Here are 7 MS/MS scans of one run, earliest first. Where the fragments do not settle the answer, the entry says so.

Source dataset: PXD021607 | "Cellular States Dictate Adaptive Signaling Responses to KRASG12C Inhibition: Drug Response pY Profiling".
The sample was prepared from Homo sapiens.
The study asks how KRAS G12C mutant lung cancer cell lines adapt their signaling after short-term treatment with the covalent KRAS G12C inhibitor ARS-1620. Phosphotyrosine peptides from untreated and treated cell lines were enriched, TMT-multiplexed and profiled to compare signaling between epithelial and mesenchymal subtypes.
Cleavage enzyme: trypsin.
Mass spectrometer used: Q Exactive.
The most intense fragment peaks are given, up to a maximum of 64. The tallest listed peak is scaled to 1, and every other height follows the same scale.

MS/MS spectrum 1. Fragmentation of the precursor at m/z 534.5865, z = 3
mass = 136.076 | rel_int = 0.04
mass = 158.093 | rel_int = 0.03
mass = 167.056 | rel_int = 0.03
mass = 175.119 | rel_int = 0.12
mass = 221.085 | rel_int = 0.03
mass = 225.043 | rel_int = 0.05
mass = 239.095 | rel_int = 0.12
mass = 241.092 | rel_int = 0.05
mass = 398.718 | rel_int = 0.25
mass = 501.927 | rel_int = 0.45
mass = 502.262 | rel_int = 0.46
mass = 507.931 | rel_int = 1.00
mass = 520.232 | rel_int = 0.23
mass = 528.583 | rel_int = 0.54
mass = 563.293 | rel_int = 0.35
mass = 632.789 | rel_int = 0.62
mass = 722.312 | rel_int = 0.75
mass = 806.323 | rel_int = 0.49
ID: [TMT6plex]-GHTRDY[Phospho]PQYR (confidence 90%)
Calculated monoisotopic mass: 1600.7350 Da | Error: +1.6 ppm | Protein match: Protein PRRC2C (PRRC2C, Q9Y520) | Protein's organism: Homo sapiens | Residues whose order the peaks leave open: G1-D5, P7-Q8
Marked peaks:
mass = 136.076 | rel_int = 0.04 | assignment = imm. Y
mass = 158.093 | rel_int = 0.03 | assignment = y1-NH3
mass = 167.056 | rel_int = 0.03 | assignment = ?
mass = 175.119 | rel_int = 0.12 | assignment = y1
mass = 221.085 | rel_int = 0.03 | assignment = ?
mass = 225.043 | rel_int = 0.05 | assignment = ?
mass = 239.095 | rel_int = 0.12 | assignment = ?
mass = 241.092 | rel_int = 0.05 | assignment = ?
mass = 398.718 | rel_int = 0.25 | assignment = b5++
mass = 501.927 | rel_int = 0.45 | assignment = p-H3PO4+++
mass = 502.262 | rel_int = 0.46 | assignment = p-H3PO4+++ 13C
mass = 507.931 | rel_int = 1.00 | assignment = ?
mass = 520.232 | rel_int = 0.23 | assignment = b6++
mass = 528.583 | rel_int = 0.54 | assignment = p-H2O+++
mass = 563.293 | rel_int = 0.35 | assignment = y4
mass = 632.789 | rel_int = 0.62 | assignment = b8++
mass = 722.312 | rel_int = 0.75 | assignment = ?
mass = 806.323 | rel_int = 0.49 | assignment = y5

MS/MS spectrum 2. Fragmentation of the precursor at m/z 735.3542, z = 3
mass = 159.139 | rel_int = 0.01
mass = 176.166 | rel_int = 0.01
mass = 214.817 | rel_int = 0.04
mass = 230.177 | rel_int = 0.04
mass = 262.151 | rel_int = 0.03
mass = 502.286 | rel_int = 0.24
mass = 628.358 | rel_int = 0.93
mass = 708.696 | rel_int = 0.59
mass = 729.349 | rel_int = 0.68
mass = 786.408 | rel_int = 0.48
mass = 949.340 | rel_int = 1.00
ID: [TMT6plex]-GQSPPSK[TMT6plex]DGSGDY[Phospho]QSR (confidence 90%)
Calculated monoisotopic mass: 2203.0312 Da | Error: +4.3 ppm | Protein match: Misshapen-like kinase 1 (MINK1, Q8N4C8) | Protein's organism: Homo sapiens | Residues whose order the peaks leave open: G1-S3, P4-D8, G9-D12, Y13-Q14, S15-R16
Marked peaks:
mass = 159.139 | rel_int = 0.01 | assignment = ?
mass = 176.166 | rel_int = 0.01 | assignment = ?
mass = 214.817 | rel_int = 0.04 | assignment = ?
mass = 230.177 | rel_int = 0.04 | assignment = ?
mass = 262.151 | rel_int = 0.03 | assignment = y2
mass = 502.286 | rel_int = 0.24 | assignment = b3
mass = 628.358 | rel_int = 0.93 | assignment = b8++
mass = 708.696 | rel_int = 0.59 | assignment = ?
mass = 729.349 | rel_int = 0.68 | assignment = p-H2O+++
mass = 786.408 | rel_int = 0.48 | assignment = b12++
mass = 949.340 | rel_int = 1.00 | assignment = y8

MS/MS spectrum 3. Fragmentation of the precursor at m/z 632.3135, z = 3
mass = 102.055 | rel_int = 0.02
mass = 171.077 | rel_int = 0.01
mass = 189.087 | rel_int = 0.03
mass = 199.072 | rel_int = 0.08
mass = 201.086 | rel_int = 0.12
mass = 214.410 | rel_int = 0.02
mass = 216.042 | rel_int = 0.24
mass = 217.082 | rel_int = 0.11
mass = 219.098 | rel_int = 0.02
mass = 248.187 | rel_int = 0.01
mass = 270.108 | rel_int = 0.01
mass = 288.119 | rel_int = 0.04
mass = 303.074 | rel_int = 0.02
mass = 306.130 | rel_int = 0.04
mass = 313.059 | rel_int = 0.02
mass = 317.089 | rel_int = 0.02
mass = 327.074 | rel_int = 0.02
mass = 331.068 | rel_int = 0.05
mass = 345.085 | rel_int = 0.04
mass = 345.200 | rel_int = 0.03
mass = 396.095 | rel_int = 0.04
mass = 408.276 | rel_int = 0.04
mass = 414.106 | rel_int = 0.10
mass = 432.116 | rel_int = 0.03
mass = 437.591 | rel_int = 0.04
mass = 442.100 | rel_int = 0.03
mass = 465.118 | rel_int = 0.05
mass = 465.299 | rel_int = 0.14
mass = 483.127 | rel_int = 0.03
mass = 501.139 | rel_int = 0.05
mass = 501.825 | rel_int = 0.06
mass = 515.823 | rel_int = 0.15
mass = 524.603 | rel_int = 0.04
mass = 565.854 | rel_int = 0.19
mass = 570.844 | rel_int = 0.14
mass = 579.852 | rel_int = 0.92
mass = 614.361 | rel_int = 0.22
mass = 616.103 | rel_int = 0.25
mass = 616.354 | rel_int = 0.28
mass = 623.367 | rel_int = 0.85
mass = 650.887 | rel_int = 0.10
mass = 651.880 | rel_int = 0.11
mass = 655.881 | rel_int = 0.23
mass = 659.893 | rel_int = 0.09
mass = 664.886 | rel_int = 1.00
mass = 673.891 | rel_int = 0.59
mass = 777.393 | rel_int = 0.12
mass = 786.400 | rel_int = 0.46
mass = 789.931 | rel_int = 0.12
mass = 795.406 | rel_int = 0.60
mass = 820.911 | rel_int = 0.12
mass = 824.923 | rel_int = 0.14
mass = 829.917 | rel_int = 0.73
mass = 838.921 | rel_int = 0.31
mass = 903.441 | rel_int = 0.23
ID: [TMT6plex]-DK[TMT6plex]LNTQSTY[Phospho]SEA (confidence 85%); else [TMT6plex]-DK[TMT6plex]LNTQS[Phospho]TYSEA (confidence 10%)
Calculated monoisotopic mass: 1893.9127 Da | Error: +3.2 ppm | Protein match: Neuropilin-1 (NRP1, O14786) | Protein's organism: Homo sapiens | Residues whose order the peaks leave open: K2-L3
Marked peaks under the best match:
mass = 102.055 | rel_int = 0.02 | assignment = imm. E
mass = 171.077 | rel_int = 0.01 | assignment = int. ST-H2O
mass = 189.087 | rel_int = 0.03 | assignment = int. ST
mass = 199.072 | rel_int = 0.08 | assignment = int. SE-H2O
mass = 201.086 | rel_int = 0.12 | assignment = y2-H2O
mass = 214.410 | rel_int = 0.02 | assignment = ?
mass = 216.042 | rel_int = 0.24 | assignment = imm. Y(ph)
mass = 217.082 | rel_int = 0.11 | assignment = int. SE
mass = 219.098 | rel_int = 0.02 | assignment = y2
mass = 248.187 | rel_int = 0.01 | assignment = ?
mass = 270.108 | rel_int = 0.01 | assignment = ?
mass = 288.119 | rel_int = 0.04 | assignment = y3-H2O
mass = 303.074 | rel_int = 0.02 | assignment = int. Y[Phospho]S-CO
mass = 306.130 | rel_int = 0.04 | assignment = y3
mass = 313.059 | rel_int = 0.02 | assignment = int. Y[Phospho]S-H2O
mass = 317.089 | rel_int = 0.02 | assignment = int. TY[Phospho]-CO
mass = 327.074 | rel_int = 0.02 | assignment = int. TY[Phospho]-H2O
mass = 331.068 | rel_int = 0.05 | assignment = int. Y[Phospho]S
mass = 345.085 | rel_int = 0.04 | assignment = int. TY[Phospho]
mass = 345.200 | rel_int = 0.03 | assignment = b1
mass = 396.095 | rel_int = 0.04 | assignment = ?
mass = 408.276 | rel_int = 0.04 | assignment = b3++
mass = 414.106 | rel_int = 0.10 | assignment = int. STY[Phospho]-H2O
mass = 432.116 | rel_int = 0.03 | assignment = int. STY[Phospho]
mass = 437.591 | rel_int = 0.04 | assignment = ?
mass = 442.100 | rel_int = 0.03 | assignment = ?
mass = 465.118 | rel_int = 0.05 | assignment = ?
mass = 465.299 | rel_int = 0.14 | assignment = b4++
mass = 483.127 | rel_int = 0.03 | assignment = ?
mass = 501.139 | rel_int = 0.05 | assignment = ?
mass = 501.825 | rel_int = 0.06 | assignment = ?
mass = 515.823 | rel_int = 0.15 | assignment = b5++
mass = 524.603 | rel_int = 0.04 | assignment = ?
mass = 565.854 | rel_int = 0.19 | assignment = ?
mass = 570.844 | rel_int = 0.14 | assignment = b6-H2O++
mass = 579.852 | rel_int = 0.92 | assignment = b6++
mass = 614.361 | rel_int = 0.22 | assignment = b7-H2O++
mass = 616.103 | rel_int = 0.25 | assignment = ?
mass = 616.354 | rel_int = 0.28 | assignment = ?
mass = 623.367 | rel_int = 0.85 | assignment = b7++
mass = 650.887 | rel_int = 0.10 | assignment = ?
mass = 651.880 | rel_int = 0.11 | assignment = ?
mass = 655.881 | rel_int = 0.23 | assignment = ?
mass = 659.893 | rel_int = 0.09 | assignment = ?
mass = 664.886 | rel_int = 1.00 | assignment = b8-H2O++
mass = 673.891 | rel_int = 0.59 | assignment = b8++
mass = 777.393 | rel_int = 0.12 | assignment = ?
mass = 786.400 | rel_int = 0.46 | assignment = b9-H2O++
mass = 789.931 | rel_int = 0.12 | assignment = ?
mass = 795.406 | rel_int = 0.60 | assignment = b9++
mass = 820.911 | rel_int = 0.12 | assignment = ?
mass = 824.923 | rel_int = 0.14 | assignment = ?
mass = 829.917 | rel_int = 0.73 | assignment = b10-H2O++
mass = 838.921 | rel_int = 0.31 | assignment = b10++
mass = 903.441 | rel_int = 0.23 | assignment = b11++

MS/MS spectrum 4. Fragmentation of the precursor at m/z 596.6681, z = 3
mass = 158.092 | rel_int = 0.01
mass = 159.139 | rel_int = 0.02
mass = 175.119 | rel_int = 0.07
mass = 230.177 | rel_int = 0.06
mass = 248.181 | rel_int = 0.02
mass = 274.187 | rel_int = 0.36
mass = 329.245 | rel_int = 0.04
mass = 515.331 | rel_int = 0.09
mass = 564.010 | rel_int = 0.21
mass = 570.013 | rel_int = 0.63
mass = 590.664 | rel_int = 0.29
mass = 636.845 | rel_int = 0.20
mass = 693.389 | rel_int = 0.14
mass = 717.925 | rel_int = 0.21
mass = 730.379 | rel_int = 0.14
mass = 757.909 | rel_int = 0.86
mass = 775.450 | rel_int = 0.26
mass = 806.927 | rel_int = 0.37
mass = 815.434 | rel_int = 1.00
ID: [TMT6plex]-VATK[TMT6plex]GNY[Phospho]IEVR (confidence 99%)
Calculated monoisotopic mass: 1786.9748 Da | Error: +4.3 ppm | Protein match: Protein phosphatase 1 regulatory subunit 29 (ELFN2, Q5R3F8) | Protein's organism: Homo sapiens | Residues whose order the peaks leave open: A2-N6
Marked peaks:
mass = 158.092 | rel_int = 0.01 | assignment = y1-NH3
mass = 159.139 | rel_int = 0.02 | assignment = ?
mass = 175.119 | rel_int = 0.07 | assignment = y1
mass = 230.177 | rel_int = 0.06 | assignment = ?
mass = 248.181 | rel_int = 0.02 | assignment = ?
mass = 274.187 | rel_int = 0.36 | assignment = y2
mass = 329.245 | rel_int = 0.04 | assignment = b1
mass = 515.331 | rel_int = 0.09 | assignment = b6++
mass = 564.010 | rel_int = 0.21 | assignment = p-H3PO4+++
mass = 570.013 | rel_int = 0.63 | assignment = ?
mass = 590.664 | rel_int = 0.29 | assignment = p-H2O+++
mass = 636.845 | rel_int = 0.20 | assignment = b7++
mass = 693.389 | rel_int = 0.14 | assignment = b8++
mass = 717.925 | rel_int = 0.21 | assignment = ?
mass = 730.379 | rel_int = 0.14 | assignment = y10++
mass = 757.909 | rel_int = 0.86 | assignment = b9++
mass = 775.450 | rel_int = 0.26 | assignment = ?
mass = 806.927 | rel_int = 0.37 | assignment = ?
mass = 815.434 | rel_int = 1.00 | assignment = ?

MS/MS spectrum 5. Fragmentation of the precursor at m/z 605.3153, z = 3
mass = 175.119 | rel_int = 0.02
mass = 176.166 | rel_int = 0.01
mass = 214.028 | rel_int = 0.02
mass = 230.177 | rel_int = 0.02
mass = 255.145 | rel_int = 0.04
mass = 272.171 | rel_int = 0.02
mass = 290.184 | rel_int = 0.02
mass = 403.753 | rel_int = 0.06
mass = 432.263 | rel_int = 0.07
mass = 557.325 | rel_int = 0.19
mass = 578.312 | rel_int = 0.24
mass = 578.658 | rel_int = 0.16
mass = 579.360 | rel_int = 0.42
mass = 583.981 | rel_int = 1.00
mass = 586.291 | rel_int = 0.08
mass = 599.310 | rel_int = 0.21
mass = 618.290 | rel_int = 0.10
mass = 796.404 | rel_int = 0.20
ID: [TMT6plex]-SLY[Phospho]TSM[Oxidation]ARPPLPR (confidence 80%)
Marked peaks:
mass = 175.119 | rel_int = 0.02 | assignment = y1
mass = 176.166 | rel_int = 0.01 | assignment = ?
mass = 214.028 | rel_int = 0.02 | assignment = ?
mass = 230.177 | rel_int = 0.02 | assignment = ?
mass = 255.145 | rel_int = 0.04 | assignment = y2-NH3
mass = 272.171 | rel_int = 0.02 | assignment = y2
mass = 290.184 | rel_int = 0.02 | assignment = y5++
mass = 403.753 | rel_int = 0.06 | assignment = y7++
mass = 432.263 | rel_int = 0.07 | assignment = ?
mass = 557.325 | rel_int = 0.19 | assignment = ?
mass = 578.312 | rel_int = 0.24 | assignment = ?
mass = 578.658 | rel_int = 0.16 | assignment = ?
mass = 579.360 | rel_int = 0.42 | assignment = y5
mass = 583.981 | rel_int = 1.00 | assignment = p-CH4SO+++
mass = 586.291 | rel_int = 0.08 | assignment = ?
mass = 599.310 | rel_int = 0.21 | assignment = p-H2O+++
mass = 618.290 | rel_int = 0.10 | assignment = b8++
mass = 796.404 | rel_int = 0.20 | assignment = ?

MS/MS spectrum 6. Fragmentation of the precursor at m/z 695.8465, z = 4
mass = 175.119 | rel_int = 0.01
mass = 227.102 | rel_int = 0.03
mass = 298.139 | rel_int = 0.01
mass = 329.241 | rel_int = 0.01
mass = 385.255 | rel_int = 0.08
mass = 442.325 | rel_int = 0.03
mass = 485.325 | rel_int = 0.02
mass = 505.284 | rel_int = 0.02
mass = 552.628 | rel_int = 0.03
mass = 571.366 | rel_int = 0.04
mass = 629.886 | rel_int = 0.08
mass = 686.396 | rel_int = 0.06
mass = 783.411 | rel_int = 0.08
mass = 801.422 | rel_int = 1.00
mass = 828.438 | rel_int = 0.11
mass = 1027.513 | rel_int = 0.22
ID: [TMT6plex]-VLEDDPEAT[Phospho]Y[Phospho]TTSGGK[TMT6plex]IPIR (confidence 60%); else [TMT6plex]-VLEDDPEATY[Phospho]TTS[Phospho]GGK[TMT6plex]IPIR (confidence 10%); else [TMT6plex]-VLEDDPEATY[Phospho]T[Phospho]TSGGK[TMT6plex]IPIR (confidence 10%); else [TMT6plex]-VLEDDPEATY[Phospho]TT[Phospho]SGGK[TMT6plex]IPIR (confidence 10%)
Protein match: Ephrin type-A receptor 2 (EPHA2, P29317) | Protein's organism: Homo sapiens
Marked peaks under the best match:
mass = 175.119 | rel_int = 0.01 | assignment = y1
mass = 227.102 | rel_int = 0.03 | assignment = int. PE
mass = 298.139 | rel_int = 0.01 | assignment = int. PEA
mass = 329.241 | rel_int = 0.01 | assignment = b1
mass = 385.255 | rel_int = 0.08 | assignment = y3
mass = 442.325 | rel_int = 0.03 | assignment = b2
mass = 485.325 | rel_int = 0.02 | assignment = y7++
mass = 505.284 | rel_int = 0.02 | assignment = ?
mass = 552.628 | rel_int = 0.03 | assignment = ?
mass = 571.366 | rel_int = 0.04 | assignment = b3
mass = 629.886 | rel_int = 0.08 | assignment = y10++
mass = 686.396 | rel_int = 0.06 | assignment = b4
mass = 783.411 | rel_int = 0.08 | assignment = b5-H2O
mass = 801.422 | rel_int = 1.00 | assignment = b5
mass = 828.438 | rel_int = 0.11 | assignment = y13-H3PO4++
mass = 1027.513 | rel_int = 0.22 | assignment = b7

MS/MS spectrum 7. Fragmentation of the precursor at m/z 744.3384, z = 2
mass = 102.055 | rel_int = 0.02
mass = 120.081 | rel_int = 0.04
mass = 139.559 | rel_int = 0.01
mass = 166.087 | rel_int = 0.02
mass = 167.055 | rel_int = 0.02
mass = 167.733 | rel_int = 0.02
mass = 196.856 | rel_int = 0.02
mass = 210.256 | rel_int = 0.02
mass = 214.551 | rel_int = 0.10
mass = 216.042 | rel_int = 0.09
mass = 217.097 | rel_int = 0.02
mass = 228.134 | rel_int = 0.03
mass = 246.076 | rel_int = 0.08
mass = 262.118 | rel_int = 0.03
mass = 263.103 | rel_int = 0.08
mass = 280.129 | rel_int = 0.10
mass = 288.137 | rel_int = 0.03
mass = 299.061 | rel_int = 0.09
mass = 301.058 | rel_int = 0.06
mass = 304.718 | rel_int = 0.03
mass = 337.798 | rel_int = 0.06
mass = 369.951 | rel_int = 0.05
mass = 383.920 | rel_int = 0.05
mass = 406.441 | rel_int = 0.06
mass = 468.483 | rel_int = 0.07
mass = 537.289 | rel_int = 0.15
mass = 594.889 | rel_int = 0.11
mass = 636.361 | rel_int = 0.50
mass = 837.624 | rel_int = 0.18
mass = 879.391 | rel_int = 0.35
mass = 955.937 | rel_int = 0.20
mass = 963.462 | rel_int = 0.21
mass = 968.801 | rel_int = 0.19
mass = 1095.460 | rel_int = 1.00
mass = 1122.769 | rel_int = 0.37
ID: [TMT6plex]-SGYVY[Phospho]SELNF (confidence 99%)
Calculated monoisotopic mass: 1486.6584 Da | Error: +2.6 ppm | Protein match: Allergin-1 (MILR1, Q7Z6M3) | Protein's organism: Homo sapiens | Residues whose order the peaks leave open: S1-Y3, S6-E7
Marked peaks:
mass = 102.055 | rel_int = 0.02 | assignment = imm. E
mass = 120.081 | rel_int = 0.04 | assignment = imm. F
mass = 139.559 | rel_int = 0.01 | assignment = ?
mass = 166.087 | rel_int = 0.02 | assignment = y1
mass = 167.055 | rel_int = 0.02 | assignment = ?
mass = 167.733 | rel_int = 0.02 | assignment = ?
mass = 196.856 | rel_int = 0.02 | assignment = ?
mass = 210.256 | rel_int = 0.02 | assignment = ?
mass = 214.551 | rel_int = 0.10 | assignment = ?
mass = 216.042 | rel_int = 0.09 | assignment = imm. Y(ph)
mass = 217.097 | rel_int = 0.02 | assignment = ?
mass = 228.134 | rel_int = 0.03 | assignment = int. LN
mass = 246.076 | rel_int = 0.08 | assignment = ?
mass = 262.118 | rel_int = 0.03 | assignment = y2-H2O
mass = 263.103 | rel_int = 0.08 | assignment = y2-NH3
mass = 280.129 | rel_int = 0.10 | assignment = y2
mass = 288.137 | rel_int = 0.03 | assignment = ?
mass = 299.061 | rel_int = 0.09 | assignment = ?
mass = 301.058 | rel_int = 0.06 | assignment = ?
mass = 304.718 | rel_int = 0.03 | assignment = ?
mass = 337.798 | rel_int = 0.06 | assignment = ?
mass = 369.951 | rel_int = 0.05 | assignment = ?
mass = 383.920 | rel_int = 0.05 | assignment = ?
mass = 406.441 | rel_int = 0.06 | assignment = ?
mass = 468.483 | rel_int = 0.07 | assignment = ?
mass = 537.289 | rel_int = 0.15 | assignment = b3
mass = 594.889 | rel_int = 0.11 | assignment = ?
mass = 636.361 | rel_int = 0.50 | assignment = b4
mass = 837.624 | rel_int = 0.18 | assignment = ?
mass = 879.391 | rel_int = 0.35 | assignment = b5
mass = 955.937 | rel_int = 0.20 | assignment = ?
mass = 963.462 | rel_int = 0.21 | assignment = ?
mass = 968.801 | rel_int = 0.19 | assignment = ?
mass = 1095.460 | rel_int = 1.00 | assignment = b7
mass = 1122.769 | rel_int = 0.37 | assignment = ?